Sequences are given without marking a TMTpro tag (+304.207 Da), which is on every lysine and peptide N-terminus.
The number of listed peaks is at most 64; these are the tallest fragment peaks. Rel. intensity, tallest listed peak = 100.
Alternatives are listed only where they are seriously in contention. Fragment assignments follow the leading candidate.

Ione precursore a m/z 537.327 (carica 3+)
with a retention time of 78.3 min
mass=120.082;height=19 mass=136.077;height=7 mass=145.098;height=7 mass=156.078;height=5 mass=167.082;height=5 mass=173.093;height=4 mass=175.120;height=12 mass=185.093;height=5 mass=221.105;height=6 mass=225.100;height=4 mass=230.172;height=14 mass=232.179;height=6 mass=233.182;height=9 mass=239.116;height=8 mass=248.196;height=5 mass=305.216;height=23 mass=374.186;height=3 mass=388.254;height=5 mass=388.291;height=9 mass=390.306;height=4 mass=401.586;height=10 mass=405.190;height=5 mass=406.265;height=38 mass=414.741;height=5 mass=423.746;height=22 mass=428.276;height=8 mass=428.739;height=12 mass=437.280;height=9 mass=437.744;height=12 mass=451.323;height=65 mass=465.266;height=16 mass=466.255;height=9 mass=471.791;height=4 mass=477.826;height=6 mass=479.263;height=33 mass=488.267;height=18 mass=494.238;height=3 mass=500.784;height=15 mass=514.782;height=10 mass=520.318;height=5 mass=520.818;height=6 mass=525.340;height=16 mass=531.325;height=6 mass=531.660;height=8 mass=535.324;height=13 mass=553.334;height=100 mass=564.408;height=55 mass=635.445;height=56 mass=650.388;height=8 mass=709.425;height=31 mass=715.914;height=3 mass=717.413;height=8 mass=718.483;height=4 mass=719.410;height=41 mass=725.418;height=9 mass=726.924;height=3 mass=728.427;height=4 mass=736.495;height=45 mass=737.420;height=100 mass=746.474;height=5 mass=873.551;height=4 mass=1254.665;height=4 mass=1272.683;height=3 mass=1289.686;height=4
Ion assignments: 451.32 y1 +K | 564.41 y2 +L | 635.45 y3 +A | 736.50 y4 +T | 873.55 y5 +H | 437.28 y5^2+ | 406.27 b1 +T | 553.33 b2 +F | 650.39 b3 +P | 737.42 b4 +S | 437.74 b5^2+ +H | 488.27 b6^2+ +T | 718.48 y4-H2O | 428.28 y5-H2O^2+ | 471.79 y6-H2O^2+ | 520.32 y7-H2O^2+ | 535.32 b2-H2O | 719.41 b4-H2O | 428.74 b5-H2O^2+ | 479.26 b6-H2O^2+ | 514.78 b7-H2O^2+ | 525.34 a2 | 709.43 a4 | 531.33 parent-H2O^3+ | 145.10 int TA-CO | 167.08 int PS-H2O | 173.09 int TA | 185.09 int PS | 221.11 int HT-H2O | 225.10 int SH | 239.12 int HT | 494.24 int PSHTA | 120.08 imm F | 305.22 intact tag | 520.82 y7-H2O^2+ 13C | 531.66 parent-H2O^3+ 13C
Ranked matches:
#1 TFPSHTALK - very high, 99%
Mods: only the fixed ones; Chemical formula: C62[13C]14H122N14[15N]4O19; Calculated monoisotopic mass: 1608.9485 Da; Matched intensity: 79%; Source protein: Zinc finger and BTB domain containing 16 (Zbtb16, Q3UQ17); Protein positions: 526-534; Residues the ladder does not order: none

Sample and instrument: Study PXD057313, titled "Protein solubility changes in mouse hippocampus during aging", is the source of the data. Origin (species): Mus musculus. The sample: run type: fraction series; material: hippocampus; fraction: 11. Protease used: trypsin. Mass spectrometer: Orbitrap Exploris 480. Fragmentation method: HCD.